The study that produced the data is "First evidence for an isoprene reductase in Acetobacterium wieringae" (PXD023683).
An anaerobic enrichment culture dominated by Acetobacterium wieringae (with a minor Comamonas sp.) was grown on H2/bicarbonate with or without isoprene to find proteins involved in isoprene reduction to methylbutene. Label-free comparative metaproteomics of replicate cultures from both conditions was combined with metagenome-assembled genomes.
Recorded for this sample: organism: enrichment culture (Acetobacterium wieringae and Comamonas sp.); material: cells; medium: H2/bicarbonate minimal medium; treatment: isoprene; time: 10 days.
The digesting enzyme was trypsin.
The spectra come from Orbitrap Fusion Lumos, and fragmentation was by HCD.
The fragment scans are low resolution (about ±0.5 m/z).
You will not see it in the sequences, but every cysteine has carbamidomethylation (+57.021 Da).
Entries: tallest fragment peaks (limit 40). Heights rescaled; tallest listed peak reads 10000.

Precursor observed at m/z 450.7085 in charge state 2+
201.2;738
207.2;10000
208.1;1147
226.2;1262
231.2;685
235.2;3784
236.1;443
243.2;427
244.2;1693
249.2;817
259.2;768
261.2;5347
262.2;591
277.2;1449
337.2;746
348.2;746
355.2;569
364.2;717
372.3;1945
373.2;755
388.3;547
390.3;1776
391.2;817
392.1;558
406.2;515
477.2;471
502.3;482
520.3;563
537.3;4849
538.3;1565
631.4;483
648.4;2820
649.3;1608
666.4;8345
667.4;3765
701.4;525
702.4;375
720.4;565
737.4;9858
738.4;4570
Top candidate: YAEFENK
Reliability: very strong
Mods: none; Molecular formula: C41H57N9O14; Precursor error: -0.1 ppm; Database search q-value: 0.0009; Order not fixed by the main ion series: N6-K7
Annotated peaks: 207.2 (a2+), 235.2 (b2+), 243.2 (y2-H2O+), 244.2 (y2-NH3+), 261.2 (y2+), 364.2 (b3+), 372.3 (y3-H2O+), 390.3 (y3+), 520.3 (y4-NH3+), 537.3 (y4+), 538.3 (y4+ M+1), 648.4 (y5-H2O+), 666.4 (y5+), 667.4 (y5+ M+1), 720.4 (y6-NH3+), 737.4 (y6+), 738.4 (y6+ M+1)